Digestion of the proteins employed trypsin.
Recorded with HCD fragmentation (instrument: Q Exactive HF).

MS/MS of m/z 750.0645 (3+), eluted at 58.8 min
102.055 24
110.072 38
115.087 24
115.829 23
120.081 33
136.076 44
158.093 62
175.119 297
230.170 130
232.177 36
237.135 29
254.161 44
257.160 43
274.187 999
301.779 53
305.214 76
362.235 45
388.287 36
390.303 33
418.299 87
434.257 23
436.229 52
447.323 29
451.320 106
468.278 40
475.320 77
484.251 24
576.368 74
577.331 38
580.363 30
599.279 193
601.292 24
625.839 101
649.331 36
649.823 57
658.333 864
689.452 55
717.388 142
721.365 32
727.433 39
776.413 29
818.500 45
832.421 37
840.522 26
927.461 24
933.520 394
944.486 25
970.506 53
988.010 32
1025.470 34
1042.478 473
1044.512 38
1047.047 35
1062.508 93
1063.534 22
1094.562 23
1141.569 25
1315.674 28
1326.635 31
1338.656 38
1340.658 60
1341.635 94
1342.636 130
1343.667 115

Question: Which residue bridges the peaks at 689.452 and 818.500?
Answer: A difference of 129.048 is observed; it matches glutamate (E), residue mass 129.043.

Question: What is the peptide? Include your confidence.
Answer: (tmtpro)-GITLEDPRTEDLSQDVR
Match probability: 0.99
Lower-ranked matches: n/a

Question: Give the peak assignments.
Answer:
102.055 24 Imm-E
110.072 38 ?
115.087 24 ?
115.829 23 ?
120.081 33 ?
136.076 44 ?
158.093 62 y1-17
175.119 297 y1
230.170 130 ?
232.177 36 ?
237.135 29 ?
254.161 44 internal-PR
257.160 43 y2-17
274.187 999 y2
301.779 53 ?
305.214 76 tag ion
362.235 45 b1
388.287 36 ?
390.303 33 ?
418.299 87 ?
434.257 23 ?
436.229 52 ?
447.323 29 a2
451.320 106 ?
468.278 40 ?
475.320 77 b2
484.251 24 internal-PRTE
576.368 74 b3
577.331 38 ?
580.363 30 ?
599.279 193 internal-PRTED
601.292 24 y10-17^2
625.839 101 ?
649.331 36 y11-18^2
649.823 57 y11-17^2
658.333 864 y11^2
689.452 55 b4
717.388 142 y6
721.365 32 ?
727.433 39 ?
776.413 29 ?
818.500 45 b5
832.421 37 y7
840.522 26 ?
927.461 24 ?
933.520 394 b6
944.486 25 ?
970.506 53 ?
988.010 32 ?
1025.470 34 ?
1042.478 473 ?
1044.512 38 ?
1047.047 35 ?
1062.508 93 y9
1063.534 22 ?
1094.562 23 ?
1141.569 25 ?
1315.674 28 ?
1326.635 31 ?
1338.656 38 ?
1340.658 60 ?
1341.635 94 ?
1342.636 130 ?
1343.667 115 ?

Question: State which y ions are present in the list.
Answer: y1, y2, y6, y7, y9 and y11.

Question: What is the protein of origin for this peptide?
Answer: UDP-glucose:glycoprotein glucosyltransferase (UGGT, Q0WL80), residues 277 to 293 (shared; other genes: 5).